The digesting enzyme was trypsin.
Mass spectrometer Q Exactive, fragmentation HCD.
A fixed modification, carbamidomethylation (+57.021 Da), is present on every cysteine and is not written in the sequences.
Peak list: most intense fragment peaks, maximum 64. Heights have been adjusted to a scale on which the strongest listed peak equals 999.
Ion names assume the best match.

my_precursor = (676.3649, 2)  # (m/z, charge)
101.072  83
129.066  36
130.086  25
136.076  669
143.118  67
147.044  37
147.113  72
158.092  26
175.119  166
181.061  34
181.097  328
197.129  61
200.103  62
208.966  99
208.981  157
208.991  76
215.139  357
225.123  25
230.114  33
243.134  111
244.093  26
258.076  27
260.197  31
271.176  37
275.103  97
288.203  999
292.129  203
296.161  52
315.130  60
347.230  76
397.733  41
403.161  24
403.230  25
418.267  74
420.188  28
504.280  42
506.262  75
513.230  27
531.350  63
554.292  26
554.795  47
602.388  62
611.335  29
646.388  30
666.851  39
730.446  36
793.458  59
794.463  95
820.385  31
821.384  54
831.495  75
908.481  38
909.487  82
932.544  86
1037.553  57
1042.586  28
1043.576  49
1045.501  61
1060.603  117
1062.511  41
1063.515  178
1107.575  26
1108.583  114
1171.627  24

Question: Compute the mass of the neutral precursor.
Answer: 1350.715 Da, found by subtracting 1.00728 from the m/z and multiplying the difference by 2.

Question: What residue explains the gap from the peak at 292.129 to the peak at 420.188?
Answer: Spacing 128.059 -> glutamine (Q), residue mass 128.059.

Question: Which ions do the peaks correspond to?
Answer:
- y1, 147.113
- y2, 260.197
- y3, 347.230
- y4, 418.267
- y5, 531.350
- y6, 602.388
- y7, 730.446
- y8, 831.495
- y9, 932.544
- y10, 1060.603
- b2, 292.129
- b3, 420.188
- b7, 821.384
- y1-NH3, 130.086
- y10-H2O, 1042.586
- y10-NH3, 1043.576
- y11-NH3, 1171.627
- b2-NH3, 275.103
- b3-NH3, 403.161
- imm Q, 101.072
- imm Y, 136.076

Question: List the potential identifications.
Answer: YQQTTQALASLK
Probability: 0.99